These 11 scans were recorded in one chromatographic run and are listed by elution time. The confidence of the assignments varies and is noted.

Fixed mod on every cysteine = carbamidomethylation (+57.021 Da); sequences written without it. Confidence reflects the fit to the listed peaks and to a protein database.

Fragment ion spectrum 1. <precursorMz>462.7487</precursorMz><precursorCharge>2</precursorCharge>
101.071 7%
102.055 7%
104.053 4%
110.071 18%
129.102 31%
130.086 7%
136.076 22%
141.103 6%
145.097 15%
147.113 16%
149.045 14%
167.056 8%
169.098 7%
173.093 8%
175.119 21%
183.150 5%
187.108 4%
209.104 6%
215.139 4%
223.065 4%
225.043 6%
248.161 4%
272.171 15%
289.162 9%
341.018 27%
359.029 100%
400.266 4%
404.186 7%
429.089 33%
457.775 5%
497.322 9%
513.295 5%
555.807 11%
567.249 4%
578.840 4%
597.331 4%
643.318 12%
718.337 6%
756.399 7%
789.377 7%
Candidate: APITTEHR
Certainty: good
PTMs: none
Mass error: +0.4 ppm
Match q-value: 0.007
Fragment matches: 175.119 = y1; 643.318 = y5; 756.399 = y6; 169.098 = b2; 141.103 = a2; 102.055 = E immonium; 110.071 = H immonium

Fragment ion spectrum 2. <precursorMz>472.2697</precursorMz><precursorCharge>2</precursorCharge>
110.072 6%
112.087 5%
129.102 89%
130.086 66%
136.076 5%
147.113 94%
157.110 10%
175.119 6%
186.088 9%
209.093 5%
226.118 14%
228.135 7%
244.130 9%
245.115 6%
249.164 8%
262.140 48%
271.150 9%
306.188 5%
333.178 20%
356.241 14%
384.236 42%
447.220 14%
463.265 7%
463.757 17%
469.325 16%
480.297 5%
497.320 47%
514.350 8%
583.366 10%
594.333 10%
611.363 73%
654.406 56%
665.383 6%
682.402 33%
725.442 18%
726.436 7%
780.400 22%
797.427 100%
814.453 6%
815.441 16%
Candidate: RNILNADK
Certainty: firm
PTMs: none
Mass error: +0.2 ppm
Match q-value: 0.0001
Fragment matches: 147.113 = y1; 262.140 = y2; 333.178 = y3; 447.220 = y4; 271.150 = b2; 384.236 = b3; 497.320 = b4; 249.164 = b4^2; 611.363 = b5; 306.188 = b5^2; 682.402 = b6; 797.427 = b7; 129.102 = y1-H2O; 130.086 = y1-NH3; 244.130 = y2-H2O; 245.115 = y2-NH3; 480.297 = b4-NH3; 594.333 = b5-NH3; 780.400 = b7-NH3; 356.241 = a3; 469.325 = a4; 583.366 = a5; 654.406 = a6; 463.265 = parent-H2O^2; 463.757 = parent-NH3^2; 186.088 = internal-NA; 228.135 = internal-NI; 112.087 = R-NH3 immonium

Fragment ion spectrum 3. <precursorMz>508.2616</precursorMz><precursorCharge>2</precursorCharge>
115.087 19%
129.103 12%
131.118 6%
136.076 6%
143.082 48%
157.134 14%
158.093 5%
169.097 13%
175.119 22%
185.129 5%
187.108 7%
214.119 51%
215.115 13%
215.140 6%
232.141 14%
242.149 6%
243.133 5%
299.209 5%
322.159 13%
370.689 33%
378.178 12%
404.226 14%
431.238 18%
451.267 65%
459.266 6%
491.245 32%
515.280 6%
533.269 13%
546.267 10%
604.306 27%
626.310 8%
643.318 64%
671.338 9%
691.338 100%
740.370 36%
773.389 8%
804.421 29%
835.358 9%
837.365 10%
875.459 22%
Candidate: LEAQDGINR
Certainty: good
PTMs: none
Mass error: -0.8 ppm
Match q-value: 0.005
Fragment matches: 175.119 = y1; 459.266 = y4; 773.389 = y7; 243.133 = b2; 158.093 = y1-NH3; 215.140 = a2

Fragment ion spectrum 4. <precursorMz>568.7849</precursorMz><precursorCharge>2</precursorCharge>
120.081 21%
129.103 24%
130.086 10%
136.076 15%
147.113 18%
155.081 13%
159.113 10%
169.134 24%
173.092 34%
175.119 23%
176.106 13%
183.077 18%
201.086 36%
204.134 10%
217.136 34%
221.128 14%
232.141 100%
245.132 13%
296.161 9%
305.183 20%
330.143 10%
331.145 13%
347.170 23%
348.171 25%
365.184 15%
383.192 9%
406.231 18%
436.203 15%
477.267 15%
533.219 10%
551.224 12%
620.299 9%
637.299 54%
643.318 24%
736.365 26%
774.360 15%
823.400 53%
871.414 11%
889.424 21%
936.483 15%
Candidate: EALSVCATTGK
Certainty: firm
PTMs: only the fixed ones
Mass error: +0.8 ppm
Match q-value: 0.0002
Fragment matches: 147.113 = y1; 204.134 = y2; 305.183 = y3; 406.231 = y4; 477.267 = y5; 637.299 = y6; 736.365 = y7; 823.400 = y8; 936.483 = y9; 201.086 = b2; 129.103 = y1-H2O; 130.086 = y1-NH3; 183.077 = b2-H2O; 296.161 = b3-H2O; 383.192 = b4-H2O; 173.092 = a2; 331.145 = internal-VCA

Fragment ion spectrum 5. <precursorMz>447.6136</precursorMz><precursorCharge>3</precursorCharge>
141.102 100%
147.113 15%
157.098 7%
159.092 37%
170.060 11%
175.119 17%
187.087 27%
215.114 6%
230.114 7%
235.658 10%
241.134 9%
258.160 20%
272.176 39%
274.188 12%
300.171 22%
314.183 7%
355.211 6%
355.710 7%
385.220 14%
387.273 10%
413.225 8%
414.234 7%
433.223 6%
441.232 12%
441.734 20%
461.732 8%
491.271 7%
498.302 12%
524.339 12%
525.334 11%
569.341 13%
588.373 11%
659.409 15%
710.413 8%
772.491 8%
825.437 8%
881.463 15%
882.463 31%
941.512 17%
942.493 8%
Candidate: KQQIALATQLVK
Certainty: good
PTMs: none
Mass error: +0.2 ppm
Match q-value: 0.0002
Fragment matches: 147.113 = y1; 588.373 = y5; 659.409 = y6; 772.491 = y7; 385.220 = b3; 498.302 = b4; 569.341 = b5

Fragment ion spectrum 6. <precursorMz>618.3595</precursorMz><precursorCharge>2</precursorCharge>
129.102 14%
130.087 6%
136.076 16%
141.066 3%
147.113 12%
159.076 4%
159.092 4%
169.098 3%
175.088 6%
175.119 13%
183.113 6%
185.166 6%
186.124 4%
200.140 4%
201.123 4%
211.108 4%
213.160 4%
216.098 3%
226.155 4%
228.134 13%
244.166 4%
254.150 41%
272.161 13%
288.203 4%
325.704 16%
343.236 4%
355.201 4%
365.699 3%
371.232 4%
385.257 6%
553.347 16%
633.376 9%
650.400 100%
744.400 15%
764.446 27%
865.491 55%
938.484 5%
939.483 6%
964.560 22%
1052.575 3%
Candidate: GTIVTNPPAPIR
Certainty: firm
PTMs: none
Mass error: +0.9 ppm
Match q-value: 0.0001
Fragment matches: 175.119 = y1; 288.203 = y2; 385.257 = y3; 553.347 = y5; 650.400 = y6; 325.704 = y6^2; 764.446 = y7; 865.491 = y8; 964.560 = y9; 159.076 = b2; 272.161 = b3; 371.232 = b4; 633.376 = y6-NH3; 141.066 = b2-H2O; 254.150 = b3-H2O; 244.166 = a3; 343.236 = a4; 169.098 = internal-PA; 183.113 = internal-VT-H2O; 185.166 = internal-IV-CO; 201.123 = internal-VT; 213.160 = internal-IV; 216.098 = internal-TN

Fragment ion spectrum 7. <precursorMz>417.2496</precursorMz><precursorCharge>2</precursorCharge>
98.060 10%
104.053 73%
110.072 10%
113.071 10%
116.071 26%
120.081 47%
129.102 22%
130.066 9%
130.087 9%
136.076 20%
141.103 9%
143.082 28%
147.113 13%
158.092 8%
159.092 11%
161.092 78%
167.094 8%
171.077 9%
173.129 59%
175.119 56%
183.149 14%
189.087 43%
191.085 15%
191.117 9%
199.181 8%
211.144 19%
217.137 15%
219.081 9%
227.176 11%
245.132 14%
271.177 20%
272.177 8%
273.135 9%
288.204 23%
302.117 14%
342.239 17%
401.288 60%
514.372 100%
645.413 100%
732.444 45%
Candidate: TSMLILR
Certainty: firm
PTMs: none
Mass error: +0.7 ppm
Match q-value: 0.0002
Fragment matches: 175.119 = y1; 288.204 = y2; 401.288 = y3; 514.372 = y4; 645.413 = y5; 732.444 = y6; 189.087 = b2; 158.092 = y1-NH3; 271.177 = y2-NH3; 171.077 = b2-H2O; 302.117 = b3-H2O; 161.092 = a2; 191.085 = internal-SM-CO; 199.181 = internal-LI-CO; 217.137 = internal-ML-CO; 219.081 = internal-SM; 227.176 = internal-LI; 245.132 = internal-ML; 104.053 = M immonium

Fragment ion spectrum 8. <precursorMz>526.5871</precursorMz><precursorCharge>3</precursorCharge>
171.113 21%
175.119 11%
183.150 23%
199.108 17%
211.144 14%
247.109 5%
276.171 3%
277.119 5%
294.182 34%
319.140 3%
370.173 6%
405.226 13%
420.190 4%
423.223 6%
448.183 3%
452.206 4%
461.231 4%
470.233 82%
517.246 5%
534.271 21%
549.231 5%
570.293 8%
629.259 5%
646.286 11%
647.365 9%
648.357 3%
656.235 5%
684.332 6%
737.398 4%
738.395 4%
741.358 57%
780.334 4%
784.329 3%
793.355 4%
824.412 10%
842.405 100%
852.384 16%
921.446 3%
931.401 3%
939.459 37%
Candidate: [Gln->pyro-Glu]-QYEHDKFIEMVR
Certainty: good
PTMs: cyclisation to pyroglutamate on the N-terminus
Mass error: +3.2 ppm
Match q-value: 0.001
Fragment matches: 175.119 = y1; 405.226 = y3; 534.271 = y4; 647.365 = y5; 656.235 = b5; 784.329 = b6; 931.401 = b7; 517.246 = y4-NH3; 247.109 = a2

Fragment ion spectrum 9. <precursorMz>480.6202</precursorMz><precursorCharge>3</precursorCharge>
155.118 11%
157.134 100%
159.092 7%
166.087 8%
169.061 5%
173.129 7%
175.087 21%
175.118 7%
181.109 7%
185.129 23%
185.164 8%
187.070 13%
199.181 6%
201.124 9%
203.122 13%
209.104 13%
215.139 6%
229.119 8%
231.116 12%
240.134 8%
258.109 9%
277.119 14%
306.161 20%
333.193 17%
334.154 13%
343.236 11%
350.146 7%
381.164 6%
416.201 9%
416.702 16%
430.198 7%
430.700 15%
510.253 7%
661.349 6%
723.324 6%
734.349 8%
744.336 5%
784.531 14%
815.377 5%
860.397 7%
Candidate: EGVGEAITVLKPVK
Certainty: tentative
Fragment matches: 343.236 = y3; 784.531 = y7; 187.070 = b2; 169.061 = b2-H2O

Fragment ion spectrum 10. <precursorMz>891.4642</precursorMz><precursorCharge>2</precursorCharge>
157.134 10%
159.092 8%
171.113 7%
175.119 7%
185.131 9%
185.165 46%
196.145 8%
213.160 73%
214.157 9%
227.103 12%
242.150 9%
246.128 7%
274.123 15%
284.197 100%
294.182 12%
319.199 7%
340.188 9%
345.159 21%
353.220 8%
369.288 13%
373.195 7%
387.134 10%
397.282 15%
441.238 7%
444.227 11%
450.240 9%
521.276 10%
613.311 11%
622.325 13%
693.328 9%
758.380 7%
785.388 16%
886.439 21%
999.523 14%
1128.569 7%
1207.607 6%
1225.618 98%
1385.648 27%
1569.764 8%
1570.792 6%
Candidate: IVALCPELTYTAMTAK
Certainty: firm
PTMs: only the fixed ones
Mass error: +2.0 ppm
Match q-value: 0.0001
Fragment matches: 319.199 = y3; 450.240 = y4; 521.276 = y5; 622.325 = y6; 785.388 = y7; 886.439 = y8; 999.523 = y9; 1128.569 = y10; 1225.618 = y11; 613.311 = y11^2; 1385.648 = y12; 693.328 = y12^2; 1569.764 = y14; 213.160 = b2; 284.197 = b3; 397.282 = b4; 1207.607 = y11-H2O; 185.165 = a2; 369.288 = a4; 157.134 = internal-AL-CO; 171.113 = internal-VA; 185.131 = internal-AL; 227.103 = internal-PE; 246.128 = internal-LC-CO; 274.123 = internal-LC; 340.188 = internal-PEL; 345.159 = internal-ALC; 387.134 = internal-CPE; 441.238 = internal-PELT; 444.227 = internal-VALC

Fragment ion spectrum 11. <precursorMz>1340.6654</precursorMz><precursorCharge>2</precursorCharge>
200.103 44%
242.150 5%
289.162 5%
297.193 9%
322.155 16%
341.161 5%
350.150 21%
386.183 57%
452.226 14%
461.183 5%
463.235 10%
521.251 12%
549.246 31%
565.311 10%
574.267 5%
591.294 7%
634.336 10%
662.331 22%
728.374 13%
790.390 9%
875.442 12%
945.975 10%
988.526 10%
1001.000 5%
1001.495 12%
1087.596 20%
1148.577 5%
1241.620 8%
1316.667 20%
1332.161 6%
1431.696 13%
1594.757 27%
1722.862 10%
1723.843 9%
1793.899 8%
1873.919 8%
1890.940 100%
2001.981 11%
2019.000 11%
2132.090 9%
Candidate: AQWYLQPAKYDNDVLFYIYNR
Certainty: firm
PTMs: none
Mass error: +1.5 ppm
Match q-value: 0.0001
Fragment matches: 289.162 = y2; 452.226 = y3; 565.311 = y4; 728.374 = y5; 875.442 = y6; 988.526 = y7; 1087.596 = y8; 1316.667 = y10; 1431.696 = y11; 1594.757 = y12; 1722.862 = y13; 1793.899 = y14; 1890.940 = y15; 945.975 = y15^2; 2019.000 = y16; 2132.090 = y17; 200.103 = b2; 386.183 = b3; 549.246 = b4; 662.331 = b5; 790.390 = b6; 1873.919 = y15-NH3; 2001.981 = y16-NH3; 1001.000 = y16-H2O^2; 1001.495 = y16-NH3^2; 521.251 = a4; 634.336 = a5; 1332.161 = parent-NH3^2; 242.150 = internal-LQ; 297.193 = internal-PAK; 322.155 = internal-WY-CO; 350.150 = internal-WY; 463.235 = internal-WYL; 591.294 = internal-QWYL

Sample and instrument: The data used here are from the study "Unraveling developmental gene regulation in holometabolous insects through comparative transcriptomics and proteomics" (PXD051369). Origin (species): Bombyx mori. Sample details: material: whole animal; time: egg, freshly laid (white); stage: egg. Protease: trypsin. Instrument = Orbitrap Exploris 480; fragmentation = HCD.